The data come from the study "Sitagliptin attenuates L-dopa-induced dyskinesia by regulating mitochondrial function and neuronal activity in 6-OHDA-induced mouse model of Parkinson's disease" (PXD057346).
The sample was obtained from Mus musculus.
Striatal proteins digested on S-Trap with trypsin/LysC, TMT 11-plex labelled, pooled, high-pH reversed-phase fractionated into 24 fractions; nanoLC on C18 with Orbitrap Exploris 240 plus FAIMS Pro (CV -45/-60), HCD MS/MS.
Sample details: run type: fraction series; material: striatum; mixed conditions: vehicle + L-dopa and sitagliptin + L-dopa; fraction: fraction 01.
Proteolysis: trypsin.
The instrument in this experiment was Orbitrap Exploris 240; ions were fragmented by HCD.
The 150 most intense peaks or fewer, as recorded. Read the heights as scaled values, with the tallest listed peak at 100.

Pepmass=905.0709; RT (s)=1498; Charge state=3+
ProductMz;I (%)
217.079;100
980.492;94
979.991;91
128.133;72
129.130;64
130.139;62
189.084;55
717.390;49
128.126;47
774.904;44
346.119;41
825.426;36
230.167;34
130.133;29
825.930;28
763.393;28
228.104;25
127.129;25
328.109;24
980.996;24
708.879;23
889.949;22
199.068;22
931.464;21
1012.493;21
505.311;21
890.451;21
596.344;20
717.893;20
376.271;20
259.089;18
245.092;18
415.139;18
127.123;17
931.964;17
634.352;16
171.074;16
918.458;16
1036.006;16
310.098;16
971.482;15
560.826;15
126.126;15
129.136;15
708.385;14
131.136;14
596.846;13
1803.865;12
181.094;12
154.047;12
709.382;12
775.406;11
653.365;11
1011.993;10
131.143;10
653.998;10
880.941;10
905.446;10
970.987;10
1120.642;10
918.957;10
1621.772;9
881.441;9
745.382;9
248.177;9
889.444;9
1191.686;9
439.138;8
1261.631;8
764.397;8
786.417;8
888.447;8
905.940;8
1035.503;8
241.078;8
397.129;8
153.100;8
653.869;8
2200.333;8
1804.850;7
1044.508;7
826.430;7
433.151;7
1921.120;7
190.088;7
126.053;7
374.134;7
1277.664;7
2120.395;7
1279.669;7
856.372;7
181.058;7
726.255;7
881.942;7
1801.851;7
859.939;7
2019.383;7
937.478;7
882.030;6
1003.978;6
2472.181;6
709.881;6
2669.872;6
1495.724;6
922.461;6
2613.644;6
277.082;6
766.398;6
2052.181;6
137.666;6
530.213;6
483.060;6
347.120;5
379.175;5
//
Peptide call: SEESEEPM[Oxidation]ETDQNAK[TMT6plex]EEEK[TMT6plex]
ID confidence: 95%
Other candidates: nothing close
Modifications: oxidation on M8, a TMT 6/10/11-plex tag on K15 and a TMT 6/10/11-plex tag on K19; Elemental formula: C104[13C]8H179N25[15N]2O48S; Theoretical neutral mass: 2712.2326 Da; Explained intensity: 75%; Backbone bonds with an ion: 15 of 18; Protein match: Heat shock 70 kDa protein 4 (Hspa4, Q61316); Stretches of unproven order: S1-E2, P7-M8
Fragment assignments:
126.126,reporter
127.123,reporter
127.129,reporter
128.126,reporter
128.133,reporter
129.130,reporter
129.136,reporter
130.133,reporter
130.139,reporter
131.136,reporter
131.143,reporter
189.084,a2
190.088,a2 M+1
199.068,b2-H2O
217.079,b2
230.167,cleaved tag
241.078,int(EE-H2O)
245.092,int(PM[Oxidation])
259.089,int(EE)
277.082,int(M[Oxidation]E)
328.109,b3-H2O
346.119,b3
347.120,b3 M+1
374.134,int(EPM[Oxidation])
376.271,y1
415.139,b4-H2O
433.151,b4
505.311,y2
560.826,y5++
596.344,y6++
596.846,y6++ M+1
634.352,y3
653.365,y7++
653.869,y7++ M+1
708.385,y8-H2O++
708.879,y8-NH3++
709.382,y8-NH3++ M+1
709.881,y8-NH3++ M+2
717.390,y8++
717.893,y8++ M+1
745.382,y4-H2O
763.393,y4
764.397,y4 M+1
766.398,y9-NH3++
774.904,y9++
775.406,y9++ M+1
825.426,y10++
825.930,y10++ M+1
826.430,y10++ M+2
880.941,y11-H2O++
881.441,y11-H2O++ M+1
881.942,y11-H2O++ M+2
889.949,y11++
890.451,y11++ M+1
979.991,y13-CH4SO++
980.492,y13-CH4SO++ M+1
980.996,y13-CH4SO++ M+2
1011.993,y13++
1012.493,y13++ M+1
1120.642,y5
1191.686,y6